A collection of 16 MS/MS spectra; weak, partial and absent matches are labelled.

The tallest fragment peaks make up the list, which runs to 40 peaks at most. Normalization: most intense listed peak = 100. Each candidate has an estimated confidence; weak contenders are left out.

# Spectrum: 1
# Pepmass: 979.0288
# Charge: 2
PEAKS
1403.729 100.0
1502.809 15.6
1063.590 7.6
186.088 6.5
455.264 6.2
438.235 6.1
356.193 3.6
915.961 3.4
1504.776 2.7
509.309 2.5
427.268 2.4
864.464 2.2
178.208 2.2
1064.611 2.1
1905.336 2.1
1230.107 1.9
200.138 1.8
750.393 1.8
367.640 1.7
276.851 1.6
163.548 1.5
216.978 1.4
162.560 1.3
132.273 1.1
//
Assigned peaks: 186.088 is b2 | 356.193 is b4 | 427.268 is a5 | 438.235 is b5-17 | 455.264 is b5 | 750.393 is y6 | 1063.590 is y9 | 1403.729 is y12 | 1502.809 is y13
Possible sequences: {"ANIGVVPQDTVLFNNTVR": "90%"}

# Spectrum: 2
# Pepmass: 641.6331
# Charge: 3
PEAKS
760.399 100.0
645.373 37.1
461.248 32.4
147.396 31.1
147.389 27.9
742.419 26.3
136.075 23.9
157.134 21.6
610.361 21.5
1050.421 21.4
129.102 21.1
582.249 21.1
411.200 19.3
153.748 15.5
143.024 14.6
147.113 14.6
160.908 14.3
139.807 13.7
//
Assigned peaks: 136.075 is imm Y | 411.200 is b4-18 | 461.248 is y4 | 582.249 is b11^2 | 645.373 is y6 | 760.399 is y7 | 1050.421 is b10
Possible sequences: {"NADKDNYGGDIDAIANTR": "60%"}

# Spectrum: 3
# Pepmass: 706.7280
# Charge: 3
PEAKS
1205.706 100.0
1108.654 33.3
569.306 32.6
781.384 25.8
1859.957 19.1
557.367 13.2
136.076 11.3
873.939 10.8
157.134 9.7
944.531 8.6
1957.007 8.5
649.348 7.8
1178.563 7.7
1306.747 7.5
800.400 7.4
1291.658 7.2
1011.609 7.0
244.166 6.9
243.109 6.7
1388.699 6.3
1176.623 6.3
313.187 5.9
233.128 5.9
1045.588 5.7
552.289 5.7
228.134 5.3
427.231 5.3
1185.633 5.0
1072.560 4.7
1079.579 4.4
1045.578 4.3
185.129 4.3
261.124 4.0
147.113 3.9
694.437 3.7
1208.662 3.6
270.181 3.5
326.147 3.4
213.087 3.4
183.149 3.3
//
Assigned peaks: 147.113 is y1 | 157.134 is a2 | 185.129 is b2 | 228.134 is internal-NI | 243.109 is internal-QN | 270.181 is y5-18^2 | 313.187 is b3 | 427.231 is b4 | 557.367 is y5 | 649.348 is internal-PPGFLH | 1011.609 is y9 | 1108.654 is y10 | 1205.706 is y11 | 1306.747 is y12
Possible sequences: {"AIQNINGTTPPGFLHPLTVK": "99%"}

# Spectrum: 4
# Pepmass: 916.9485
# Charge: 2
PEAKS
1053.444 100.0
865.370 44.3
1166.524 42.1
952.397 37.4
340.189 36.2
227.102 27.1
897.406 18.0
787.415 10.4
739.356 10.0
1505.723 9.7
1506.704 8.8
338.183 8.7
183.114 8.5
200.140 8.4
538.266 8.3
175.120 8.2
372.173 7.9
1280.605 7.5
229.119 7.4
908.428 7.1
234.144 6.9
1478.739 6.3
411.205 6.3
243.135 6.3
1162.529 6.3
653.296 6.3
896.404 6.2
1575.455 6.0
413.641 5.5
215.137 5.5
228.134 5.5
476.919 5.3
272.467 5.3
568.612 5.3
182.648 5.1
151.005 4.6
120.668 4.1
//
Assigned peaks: 175.120 is y1 | 227.102 is internal-PE | 229.119 is b2 | 243.135 is internal-EL | 340.189 is internal-PEL | 538.266 is y4 | 653.296 is y5 | 865.370 is y7 | 908.428 is prec-17^2 | 952.397 is y8 | 1053.444 is y9 | 1166.524 is y10 | 1505.723 is y13
Possible sequences: {"LDVPELITSPDDAYER": "99%"}

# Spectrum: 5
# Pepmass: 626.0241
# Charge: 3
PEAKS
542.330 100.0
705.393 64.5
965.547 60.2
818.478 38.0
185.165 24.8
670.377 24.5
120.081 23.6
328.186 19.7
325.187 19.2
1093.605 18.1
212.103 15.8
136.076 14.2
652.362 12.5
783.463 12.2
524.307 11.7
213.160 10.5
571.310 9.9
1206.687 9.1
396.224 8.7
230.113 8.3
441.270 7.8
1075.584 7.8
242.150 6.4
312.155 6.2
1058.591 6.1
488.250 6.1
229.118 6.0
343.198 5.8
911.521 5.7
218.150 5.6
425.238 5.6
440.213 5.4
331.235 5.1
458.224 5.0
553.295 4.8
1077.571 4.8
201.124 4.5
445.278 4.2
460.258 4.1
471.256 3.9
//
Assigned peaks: 120.081 is imm F | 136.076 is imm Y | 185.165 is a2 | 201.124 is y2-17 | 212.103 is internal-PN | 213.160 is b2 | 218.150 is y2 | 229.118 is internal-LD | 230.113 is internal-TQ | 242.150 is internal-QL | 325.187 is internal-PNI | 328.186 is b3 | 331.235 is y3 | 343.198 is internal-LTQ | 396.224 is internal-PNIA | 441.270 is b4 | 445.278 is y4 | 458.224 is internal-DLTQ | 471.256 is internal-TQLQ | 488.250 is internal-LYPN | 524.307 is b5-18 | 542.330 is y5 | 652.362 is b6-18 | 670.377 is b6 | 705.393 is y6 | 783.463 is b7 | 818.478 is y7 | 911.521 is b8 | 965.547 is y8 | 1058.591 is b9 | 1093.605 is y9 | 1206.687 is y10
Possible sequences: {"VLDLTQLQFLYPNIAK": "99%"}

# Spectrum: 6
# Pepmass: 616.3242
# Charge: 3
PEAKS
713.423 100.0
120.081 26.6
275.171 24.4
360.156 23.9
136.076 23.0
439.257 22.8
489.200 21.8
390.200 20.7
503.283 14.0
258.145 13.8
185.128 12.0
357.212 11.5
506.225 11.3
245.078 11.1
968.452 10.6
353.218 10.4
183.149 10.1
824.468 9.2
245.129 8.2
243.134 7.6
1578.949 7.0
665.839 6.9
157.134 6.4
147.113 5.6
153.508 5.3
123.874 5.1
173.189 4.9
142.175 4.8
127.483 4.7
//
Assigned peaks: 120.081 is imm F | 147.113 is y1 | 157.134 is a2 | 185.128 is b2 | 245.078 is internal-DE | 245.129 is internal-PF | 258.145 is y2-17 | 275.171 is y2 | 357.212 is y6^2 | 360.156 is internal-PFD | 390.200 is y3 | 439.257 is internal-PIID | 489.200 is internal-PFDE | 503.283 is y4 | 713.423 is y6
Possible sequences: {"IAFSVPFDEQPIIDQK": "90%"}

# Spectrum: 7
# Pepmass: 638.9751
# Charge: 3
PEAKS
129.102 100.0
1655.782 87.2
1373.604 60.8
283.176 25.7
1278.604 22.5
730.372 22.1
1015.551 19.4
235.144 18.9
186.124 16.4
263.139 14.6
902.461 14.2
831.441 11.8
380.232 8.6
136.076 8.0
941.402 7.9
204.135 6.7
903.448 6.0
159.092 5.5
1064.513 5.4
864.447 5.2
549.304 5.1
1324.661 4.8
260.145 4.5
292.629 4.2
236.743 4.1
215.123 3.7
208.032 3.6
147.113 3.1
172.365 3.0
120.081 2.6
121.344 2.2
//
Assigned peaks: 120.081 is imm F | 129.102 is y1-18 | 147.113 is y1 | 186.124 is y2-18 | 204.135 is y2 | 260.145 is b2 | 283.176 is internal-KPG | 380.232 is internal-PGKP | 941.402 is y8 | 1373.604 is y12 | 1655.782 is y15
Possible sequences: {"MKPGKPSTFATC[Carbamidomethyl]EFEGK": "90%"}

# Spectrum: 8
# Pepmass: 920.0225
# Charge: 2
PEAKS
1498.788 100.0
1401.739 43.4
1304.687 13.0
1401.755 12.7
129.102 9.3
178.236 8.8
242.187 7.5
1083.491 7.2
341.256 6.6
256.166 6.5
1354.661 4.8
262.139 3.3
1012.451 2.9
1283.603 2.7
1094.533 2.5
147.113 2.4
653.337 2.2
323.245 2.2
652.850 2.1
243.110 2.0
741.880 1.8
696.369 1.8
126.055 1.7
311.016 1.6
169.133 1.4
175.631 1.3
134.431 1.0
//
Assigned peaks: 129.102 is y1-18 | 147.113 is y1 | 242.187 is b2 | 243.110 is internal-NQ | 262.139 is y2 | 323.245 is b3-18 | 341.256 is b3 | 652.850 is y11^2 | 1304.687 is y11 | 1401.739 is y12 | 1498.788 is y13
Possible sequences: {"LKVPPPINQFTQTLDK": "90%"}

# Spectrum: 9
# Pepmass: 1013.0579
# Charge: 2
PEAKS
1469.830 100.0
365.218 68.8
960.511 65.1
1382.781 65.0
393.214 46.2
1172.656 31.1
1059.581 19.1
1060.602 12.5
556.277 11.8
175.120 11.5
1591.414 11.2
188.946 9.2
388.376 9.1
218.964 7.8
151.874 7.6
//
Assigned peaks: 175.120 is y1 | 365.218 is a4 | 393.214 is b4 | 556.277 is b5 | 960.511 is y9 | 1059.581 is y10 | 1172.656 is y11 | 1469.830 is y14
Possible sequences: {"[Gln->pyro-Glu]-QPALYSPLLVSNLATLADR": "90%"}

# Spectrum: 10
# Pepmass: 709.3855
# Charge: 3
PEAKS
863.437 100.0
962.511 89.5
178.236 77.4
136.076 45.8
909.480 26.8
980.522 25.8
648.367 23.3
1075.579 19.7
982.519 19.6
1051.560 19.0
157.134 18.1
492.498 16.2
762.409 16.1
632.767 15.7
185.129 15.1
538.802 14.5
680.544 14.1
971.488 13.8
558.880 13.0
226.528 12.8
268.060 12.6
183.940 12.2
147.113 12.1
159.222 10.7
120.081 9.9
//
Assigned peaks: 120.081 is imm F | 136.076 is imm Y | 147.113 is y1 | 157.134 is internal-LA-28 | 185.129 is internal-LA | 648.367 is y6 | 762.409 is y7 | 863.437 is b8 | 909.480 is y8 | 962.511 is b9 | 980.522 is y9 | 1051.560 is y10 | 1075.579 is b10
Possible sequences: {"VNVNHADLVLAAFNPYVAAK": "90%"}

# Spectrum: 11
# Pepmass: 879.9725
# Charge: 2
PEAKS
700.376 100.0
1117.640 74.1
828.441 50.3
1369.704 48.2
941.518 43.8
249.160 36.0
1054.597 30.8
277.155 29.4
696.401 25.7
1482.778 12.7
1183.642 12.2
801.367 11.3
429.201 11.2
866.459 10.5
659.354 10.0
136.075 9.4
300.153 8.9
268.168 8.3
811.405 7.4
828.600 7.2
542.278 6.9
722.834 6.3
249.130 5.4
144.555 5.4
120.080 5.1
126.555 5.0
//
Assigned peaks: 136.075 is imm Y | 249.160 is a2 | 277.155 is b2 | 300.153 is internal-LGE | 429.201 is internal-LGEE | 700.376 is y8 | 811.405 is y9-17 | 828.441 is y9 | 941.518 is y10 | 1054.597 is y11 | 1183.642 is y12 | 1369.704 is y14 | 1482.778 is y15
Possible sequences: {"YLLGEELLQPATGAGAR": "90%"}

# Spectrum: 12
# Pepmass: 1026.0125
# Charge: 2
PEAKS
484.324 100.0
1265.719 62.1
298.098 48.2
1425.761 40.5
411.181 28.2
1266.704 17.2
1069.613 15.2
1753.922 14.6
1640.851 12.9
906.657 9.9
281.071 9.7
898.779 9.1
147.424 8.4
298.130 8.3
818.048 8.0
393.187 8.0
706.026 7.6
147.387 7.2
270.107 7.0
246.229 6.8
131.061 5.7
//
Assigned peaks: 270.107 is a2 | 298.098 is b2 | 411.181 is b3 | 484.324 is y4 | 1069.613 is y10 | 1265.719 is y12 | 1425.761 is y13 | 1640.851 is y15 | 1753.922 is y16
Possible sequences: {"C[Carbamidomethyl]HLNTC[Carbamidomethyl]PVGIATQDPVLR": "90%"}

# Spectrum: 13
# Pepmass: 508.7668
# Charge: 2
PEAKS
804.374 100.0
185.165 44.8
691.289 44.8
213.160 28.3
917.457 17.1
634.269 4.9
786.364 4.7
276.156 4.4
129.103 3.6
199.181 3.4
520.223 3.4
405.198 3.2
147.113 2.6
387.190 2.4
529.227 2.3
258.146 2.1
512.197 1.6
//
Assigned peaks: 129.103 is y1-18 | 147.113 is y1 | 185.165 is a2 | 213.160 is b2 | 258.146 is y2-18 | 276.156 is y2 | 387.190 is y3-18 | 405.198 is y3 | 520.223 is y4 | 634.269 is y5 | 691.289 is y6 | 786.364 is y7-18 | 804.374 is y7 | 917.457 is y8
Possible sequences: {"VLLGNDEEK": "99%"}

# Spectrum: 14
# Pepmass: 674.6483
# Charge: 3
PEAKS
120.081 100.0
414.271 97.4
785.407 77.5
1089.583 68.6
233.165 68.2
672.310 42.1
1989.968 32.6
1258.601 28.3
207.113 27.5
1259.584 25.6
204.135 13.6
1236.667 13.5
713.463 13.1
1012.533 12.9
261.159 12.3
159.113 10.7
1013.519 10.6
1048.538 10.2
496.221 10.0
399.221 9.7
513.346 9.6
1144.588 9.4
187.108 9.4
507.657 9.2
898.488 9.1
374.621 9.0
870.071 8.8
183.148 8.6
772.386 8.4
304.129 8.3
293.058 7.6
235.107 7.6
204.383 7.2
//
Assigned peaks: 120.081 is imm F | 207.113 is a2 | 235.107 is b2 | 304.129 is b3-18 | 672.310 is y5 | 785.407 is y6 | 898.488 is y7 | 1012.533 is y8 | 1258.601 is y10
Possible sequences: {"FSSVDDIDMNILC[Carbamidomethyl]DHLK": "90%"}

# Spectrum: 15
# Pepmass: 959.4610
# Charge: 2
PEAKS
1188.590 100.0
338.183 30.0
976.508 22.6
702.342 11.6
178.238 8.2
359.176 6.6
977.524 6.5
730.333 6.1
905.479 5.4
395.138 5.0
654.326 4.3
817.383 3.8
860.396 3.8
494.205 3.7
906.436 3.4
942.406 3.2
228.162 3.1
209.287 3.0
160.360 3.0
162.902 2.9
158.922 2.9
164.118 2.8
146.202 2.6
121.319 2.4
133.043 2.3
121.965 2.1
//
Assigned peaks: 133.043 is imm C(cam) | 338.183 is y2 | 359.176 is b3 | 395.138 is internal-C[Carbamidomethyl]YA | 494.205 is internal-VC[Carbamidomethyl]YA | 654.326 is y11-18^2 | 702.342 is a6 | 730.333 is b6 | 860.396 is y14^2 | 905.479 is y7 | 942.406 is b8 | 976.508 is y8 | 1188.590 is y10
Possible sequences: {"VVC[Carbamidomethyl]YAHPDAPLIEDYR": "90%"}

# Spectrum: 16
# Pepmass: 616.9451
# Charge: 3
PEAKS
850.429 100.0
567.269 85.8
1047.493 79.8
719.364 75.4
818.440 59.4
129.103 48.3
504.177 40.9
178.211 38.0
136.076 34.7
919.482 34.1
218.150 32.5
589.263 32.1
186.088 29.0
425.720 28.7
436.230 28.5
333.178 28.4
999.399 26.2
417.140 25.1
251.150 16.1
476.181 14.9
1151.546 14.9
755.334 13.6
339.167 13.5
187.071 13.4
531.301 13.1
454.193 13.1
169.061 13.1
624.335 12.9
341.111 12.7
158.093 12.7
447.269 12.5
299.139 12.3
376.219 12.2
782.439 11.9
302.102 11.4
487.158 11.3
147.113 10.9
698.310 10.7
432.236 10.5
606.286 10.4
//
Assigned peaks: 129.103 is y1-18 | 147.113 is y1 | 251.150 is b2 | 376.219 is y3 | 425.720 is y7^2 | 436.230 is b4 | 567.269 is b5 | 624.335 is y5 | 698.310 is b6 | 755.334 is b7 | 850.429 is y7 | 999.399 is b9
Possible sequences: {"HLANMMGEDPETFTQK": "99%"}

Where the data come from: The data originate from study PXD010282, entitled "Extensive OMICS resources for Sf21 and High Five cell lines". The study covers Spodoptera frugiperda and Trichoplusia ni. The protease here was trypsin. Peaks come from MaxQuant's processed lists, in which most multiply charged fragments are given as 1+.